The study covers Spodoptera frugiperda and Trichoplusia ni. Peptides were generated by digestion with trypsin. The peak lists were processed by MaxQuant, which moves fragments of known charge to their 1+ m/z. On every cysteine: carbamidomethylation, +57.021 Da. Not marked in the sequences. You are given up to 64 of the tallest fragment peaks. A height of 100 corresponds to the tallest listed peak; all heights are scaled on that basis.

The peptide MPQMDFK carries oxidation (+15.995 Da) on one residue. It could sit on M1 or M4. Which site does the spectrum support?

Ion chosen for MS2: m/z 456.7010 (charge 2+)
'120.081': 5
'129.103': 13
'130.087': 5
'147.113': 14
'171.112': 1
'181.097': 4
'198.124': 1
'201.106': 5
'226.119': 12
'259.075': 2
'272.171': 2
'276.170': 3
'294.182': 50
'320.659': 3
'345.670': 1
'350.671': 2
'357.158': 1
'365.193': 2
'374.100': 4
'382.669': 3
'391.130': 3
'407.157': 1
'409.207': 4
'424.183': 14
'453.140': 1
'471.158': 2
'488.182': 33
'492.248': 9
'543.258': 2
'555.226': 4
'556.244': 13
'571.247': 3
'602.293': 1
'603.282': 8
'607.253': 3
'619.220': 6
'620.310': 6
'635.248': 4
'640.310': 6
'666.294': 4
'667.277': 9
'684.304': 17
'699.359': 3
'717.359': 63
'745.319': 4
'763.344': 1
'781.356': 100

Checked against y_4 at 556.244, y_5 at 684.304 and y_6 at 781.356: M4 fits, no fit for M1. The modified site is M4, giving MPQM(+15.99)DFK.

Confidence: confident, 99%
Marked peaks: immonium F 120.081, y_1-H2O 129.103, y_1-NH3 130.087, y_1 147.113, internal-PQ-CO 198.124, a_2 201.106, internal-PQ 226.119, y_2-H2O 276.170, y_2 294.182, b_3 357.158, y_6-NH3++ 382.669, internal-QM(+15.99)D 391.130, y_3 409.207, internal-PQM(+15.99)D 488.182, y_4-CH4SO 492.248, b_5-CH4SO 555.226, y_4 556.244, b_5 619.220, internal-PQM(+15.99)DF 635.248, y_5-H2O 666.294, y_5-NH3 667.277, y_5 684.304, y_6-CH4SO 717.359, y_6-H2O 763.344, y_6 781.356